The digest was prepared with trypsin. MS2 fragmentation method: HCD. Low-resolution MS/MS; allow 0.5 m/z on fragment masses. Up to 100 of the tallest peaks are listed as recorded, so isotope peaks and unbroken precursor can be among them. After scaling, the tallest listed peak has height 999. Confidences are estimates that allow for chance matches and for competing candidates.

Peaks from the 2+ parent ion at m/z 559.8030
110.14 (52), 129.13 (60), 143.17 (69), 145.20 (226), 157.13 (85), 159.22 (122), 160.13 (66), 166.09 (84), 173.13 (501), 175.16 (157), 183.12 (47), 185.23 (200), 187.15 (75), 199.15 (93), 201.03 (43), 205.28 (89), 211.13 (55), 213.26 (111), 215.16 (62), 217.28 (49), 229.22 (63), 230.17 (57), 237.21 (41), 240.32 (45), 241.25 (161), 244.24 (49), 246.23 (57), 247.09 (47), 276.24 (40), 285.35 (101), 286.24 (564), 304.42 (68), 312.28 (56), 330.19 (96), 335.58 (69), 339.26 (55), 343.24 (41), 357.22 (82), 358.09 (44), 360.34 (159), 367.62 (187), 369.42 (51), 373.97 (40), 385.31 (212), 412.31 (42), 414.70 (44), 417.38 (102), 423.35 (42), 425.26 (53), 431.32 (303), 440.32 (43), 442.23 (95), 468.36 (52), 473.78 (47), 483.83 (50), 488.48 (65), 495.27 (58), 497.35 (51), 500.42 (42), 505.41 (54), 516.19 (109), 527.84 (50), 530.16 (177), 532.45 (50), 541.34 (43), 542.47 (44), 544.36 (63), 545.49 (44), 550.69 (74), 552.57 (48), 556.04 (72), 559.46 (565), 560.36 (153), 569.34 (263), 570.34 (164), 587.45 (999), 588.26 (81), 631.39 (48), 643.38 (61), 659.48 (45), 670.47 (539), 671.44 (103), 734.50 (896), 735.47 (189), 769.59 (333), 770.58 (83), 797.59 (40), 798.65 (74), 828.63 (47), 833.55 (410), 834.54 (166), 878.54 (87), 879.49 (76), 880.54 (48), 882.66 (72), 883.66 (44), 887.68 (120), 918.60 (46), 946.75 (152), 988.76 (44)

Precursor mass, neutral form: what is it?
Neutral mass = 2 × (m/z − 1.00728) = 1117.591 Da.

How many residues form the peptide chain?
11 amino acid residues.

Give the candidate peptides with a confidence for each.
TALVM[Oxidation]GVANAR (almost certain)

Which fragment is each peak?
- y1, 175.16
- y2, 246.23
- y3, 360.34
- y4, 431.32
- y6, 587.45
- y7, 734.50
- y8, 833.55
- y8 2+, 417.38
- b2, 173.13
- b3, 286.24
- b4, 385.31
- b5, 532.45
- y1-H2O, 157.13
- y2-NH3, 229.22
- y3-NH3, 343.24
- b7-H2O, 670.47
- a2, 145.20
- y6 iso1, 588.26
- b7-H2O iso1, 671.44
- y7 iso1, 735.47
- y8 iso1, 834.54

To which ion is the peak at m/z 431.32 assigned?
m/z 431.32 is assigned as y4, that is, the last 4 residues (ANAR), charge 1+.